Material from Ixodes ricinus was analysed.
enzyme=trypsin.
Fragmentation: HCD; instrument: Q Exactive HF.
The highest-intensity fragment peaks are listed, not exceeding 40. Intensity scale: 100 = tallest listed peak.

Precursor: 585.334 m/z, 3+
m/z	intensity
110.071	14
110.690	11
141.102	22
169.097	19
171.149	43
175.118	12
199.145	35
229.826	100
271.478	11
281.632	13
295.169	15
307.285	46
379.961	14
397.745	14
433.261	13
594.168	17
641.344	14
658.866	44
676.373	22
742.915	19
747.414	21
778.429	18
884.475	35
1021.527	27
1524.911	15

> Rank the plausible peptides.
1. VVAPAPVVHHAPAVAYR | very strong

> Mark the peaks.
110.07 [imm H] | 141.10 [internal AP-CO] | 169.10 [internal AP] | 171.15 [a2] | 175.12 [y1] | 199.15 [b2] | 658.87 [y12++] | 676.37 [y6] | 742.92 [y14++] | 747.41 [y7] | 778.43 [y15++] | 884.48 [y8] | 1021.53 [y9]

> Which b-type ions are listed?
b2.

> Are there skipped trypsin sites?
Zero.

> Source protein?
Putative cuticle protein (A0A131Y589), residues 160 to 176.

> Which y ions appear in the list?
y1, y6, y7, y8, y9, y12, y14 and y15.